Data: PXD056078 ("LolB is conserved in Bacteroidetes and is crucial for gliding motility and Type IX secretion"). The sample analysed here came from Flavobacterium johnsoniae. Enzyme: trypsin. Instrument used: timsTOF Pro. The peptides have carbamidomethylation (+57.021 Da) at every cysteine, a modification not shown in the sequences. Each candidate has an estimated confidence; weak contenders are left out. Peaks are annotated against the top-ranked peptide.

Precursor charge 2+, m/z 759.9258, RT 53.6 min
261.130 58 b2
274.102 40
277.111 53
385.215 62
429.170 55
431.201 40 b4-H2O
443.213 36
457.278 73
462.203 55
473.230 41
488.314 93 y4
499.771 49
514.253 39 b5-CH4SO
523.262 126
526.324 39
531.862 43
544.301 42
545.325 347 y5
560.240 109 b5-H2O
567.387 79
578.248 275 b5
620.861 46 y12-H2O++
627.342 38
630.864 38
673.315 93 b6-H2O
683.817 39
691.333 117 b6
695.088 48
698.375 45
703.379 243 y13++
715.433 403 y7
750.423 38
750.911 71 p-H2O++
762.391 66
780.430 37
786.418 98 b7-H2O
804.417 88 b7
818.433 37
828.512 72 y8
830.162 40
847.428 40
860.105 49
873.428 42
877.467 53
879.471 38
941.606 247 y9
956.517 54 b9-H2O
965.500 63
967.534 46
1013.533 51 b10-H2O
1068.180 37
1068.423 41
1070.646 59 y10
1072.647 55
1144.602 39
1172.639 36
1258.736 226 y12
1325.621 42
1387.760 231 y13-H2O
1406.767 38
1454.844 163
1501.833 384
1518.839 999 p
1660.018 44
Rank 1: IM[Oxidation]TSELLGLGLLDK
Estimated probability: 0.99
PTMs: oxidation on M2
Molecular formula: C67H119N15O22S
Error: -0.3 ppm
Share of listed intensity explained: 63%
Cleavages seen: 8 of 13
Neutral mass: 1517.837 Da